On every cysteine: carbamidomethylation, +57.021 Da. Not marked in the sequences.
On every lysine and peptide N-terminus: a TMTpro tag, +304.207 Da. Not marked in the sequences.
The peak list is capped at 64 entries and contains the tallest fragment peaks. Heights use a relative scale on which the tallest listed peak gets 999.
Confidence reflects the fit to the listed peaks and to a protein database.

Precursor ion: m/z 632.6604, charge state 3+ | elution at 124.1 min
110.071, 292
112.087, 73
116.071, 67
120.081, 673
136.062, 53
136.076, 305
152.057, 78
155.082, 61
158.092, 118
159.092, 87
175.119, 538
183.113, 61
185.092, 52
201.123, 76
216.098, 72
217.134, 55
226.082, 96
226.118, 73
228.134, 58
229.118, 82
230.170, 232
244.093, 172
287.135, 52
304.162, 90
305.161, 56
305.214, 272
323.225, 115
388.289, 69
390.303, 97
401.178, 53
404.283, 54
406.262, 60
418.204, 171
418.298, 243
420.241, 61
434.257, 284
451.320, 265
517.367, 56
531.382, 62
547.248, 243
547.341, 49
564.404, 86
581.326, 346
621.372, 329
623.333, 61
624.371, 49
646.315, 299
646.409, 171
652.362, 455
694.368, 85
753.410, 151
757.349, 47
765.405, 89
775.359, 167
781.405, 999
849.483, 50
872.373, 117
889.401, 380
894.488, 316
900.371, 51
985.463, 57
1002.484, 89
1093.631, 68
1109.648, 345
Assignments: 175.119: y1; 304.162: y2; 418.204: y3; 547.248: y4; 646.315: y5; 775.359: y6; 889.401: y7; 1002.484: y8; 434.257: b1; 581.326: b2; 652.362: b3; 781.405: b4; 894.488: b5; 158.092: y1-NH3; 287.135: y2-NH3; 401.178: y3-NH3; 757.349: y6-H2O; 872.373: y7-NH3; 985.463: y8-NH3; 406.262: a1; 624.371: a3; 753.410: a4; 201.123: internal EV-CO; 216.098: internal NE-CO; 226.082: internal NE-H2O; 228.134: internal LN; 229.118: internal EV; 244.093: internal NE; 112.087: imm(R-NH3); 120.081: imm(F); 305.214: intact tag
Proposed peptide: EFAELLNEVENER
Estimated confidence: secure, 99%
Other candidates: n/a
Modifications: only the fixed ones; Formula: C76[13C]7H131N19[15N]2O29; Precursor error: -0.2 ppm; Bonds covered: 12 of 12; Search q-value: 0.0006; Organism: Homo sapiens; Order not fixed by the main ion series: none

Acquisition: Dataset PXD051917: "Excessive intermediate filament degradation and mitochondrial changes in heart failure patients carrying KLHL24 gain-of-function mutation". In terms of species, the sample is from Homo sapiens. Cleavage enzyme: trypsin. Instrument: Orbitrap Exploris 480, HCD.